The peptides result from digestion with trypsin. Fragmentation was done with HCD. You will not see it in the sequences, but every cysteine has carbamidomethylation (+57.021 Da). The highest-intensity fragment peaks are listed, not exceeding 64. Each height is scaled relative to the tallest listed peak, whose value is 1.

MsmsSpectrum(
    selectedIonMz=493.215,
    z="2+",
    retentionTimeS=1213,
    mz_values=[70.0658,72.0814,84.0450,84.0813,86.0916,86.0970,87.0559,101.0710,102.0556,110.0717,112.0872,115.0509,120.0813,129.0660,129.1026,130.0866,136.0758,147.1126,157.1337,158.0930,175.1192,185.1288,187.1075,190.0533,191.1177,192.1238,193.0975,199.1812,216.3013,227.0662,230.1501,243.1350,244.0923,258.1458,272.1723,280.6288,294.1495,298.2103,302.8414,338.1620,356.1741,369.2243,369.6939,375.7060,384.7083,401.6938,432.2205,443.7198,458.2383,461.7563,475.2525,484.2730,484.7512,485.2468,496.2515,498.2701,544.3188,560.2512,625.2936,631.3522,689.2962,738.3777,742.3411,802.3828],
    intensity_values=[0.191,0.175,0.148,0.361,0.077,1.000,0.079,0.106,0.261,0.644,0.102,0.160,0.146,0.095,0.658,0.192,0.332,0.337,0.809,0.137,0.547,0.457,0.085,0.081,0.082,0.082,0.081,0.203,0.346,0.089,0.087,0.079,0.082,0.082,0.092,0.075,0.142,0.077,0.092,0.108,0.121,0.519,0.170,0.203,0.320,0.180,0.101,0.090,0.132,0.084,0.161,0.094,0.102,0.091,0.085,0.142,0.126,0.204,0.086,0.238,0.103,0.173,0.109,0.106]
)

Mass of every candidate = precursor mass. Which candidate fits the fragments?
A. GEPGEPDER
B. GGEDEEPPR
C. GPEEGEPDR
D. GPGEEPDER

GGEDEEPPR (B). Matching b and y ions: 1 for A, 7 for B, 1 for C and 1 for D.

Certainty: 99%
Peaks accounted for: 70.0658 (imm P); 84.0450 (imm E-H2O); 87.0559 (a(2)); 102.0556 (imm E); 112.0872 (imm R-NH3); 115.0509 (b(2)); 158.0930 (y(1)-NH3); 175.1192 (y(1)); 244.0923 (b(3)); 272.1723 (y(2)); 369.2243 (y(3)); 498.2701 (y(4)); 742.3411 (y(6))